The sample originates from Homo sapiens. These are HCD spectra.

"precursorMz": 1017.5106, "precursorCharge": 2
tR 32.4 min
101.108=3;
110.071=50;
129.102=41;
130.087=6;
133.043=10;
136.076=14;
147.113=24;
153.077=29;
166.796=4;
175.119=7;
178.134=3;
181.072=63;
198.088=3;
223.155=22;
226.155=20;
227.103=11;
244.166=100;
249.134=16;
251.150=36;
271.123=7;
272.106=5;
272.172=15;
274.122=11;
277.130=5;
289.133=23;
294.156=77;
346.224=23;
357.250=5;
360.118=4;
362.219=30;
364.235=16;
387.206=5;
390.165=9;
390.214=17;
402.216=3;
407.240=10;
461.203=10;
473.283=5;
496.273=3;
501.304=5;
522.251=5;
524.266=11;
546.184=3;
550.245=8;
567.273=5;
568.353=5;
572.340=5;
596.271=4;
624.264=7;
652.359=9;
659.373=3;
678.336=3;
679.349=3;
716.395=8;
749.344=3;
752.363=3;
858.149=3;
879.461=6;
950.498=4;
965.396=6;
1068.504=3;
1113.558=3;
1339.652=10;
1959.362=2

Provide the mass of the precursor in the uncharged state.
(m/z − 1.00728) × 2 = 2033.007 Da.

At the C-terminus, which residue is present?
K = lysine.

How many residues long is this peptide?
It contains 18 residues.

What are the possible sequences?
(carb)-HLLC(cam)KPEYAYGSAGSLPK (0.99)

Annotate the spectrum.
101.11: Imm-K; 110.07: Imm-H; 129.10: y(1)-H2O; 130.09: y(1)-NH3; 133.04: Imm-C(cam); 136.08: Imm-Y; 147.11: y(1); 153.08: a(1); 181.07: b(1); 226.16: y(2)-H2O; 227.10: internal PE; 244.17: y(2); 274.12: internal LC(cam); 289.13: internal C(cam)K; 294.16: b(2); 357.25: y(3); 387.21: internal LLC(cam); 390.17: internal PEY; 402.22: internal LC(cam)K; 407.24: b(3); 461.20: internal PEYA; 501.30: y(5); 567.27: b(4); 572.34: y(6); 624.26: internal PEYAY; 659.37: y(7); 678.34: b(5)-NH3; 716.40: y(8); 879.46: y(9); 950.50: y(10); 1113.56: y(11); 1339.65: y(13)

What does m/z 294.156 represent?
m/z 294.156, ion b(2), the first 2 residues (HL), charge 1+.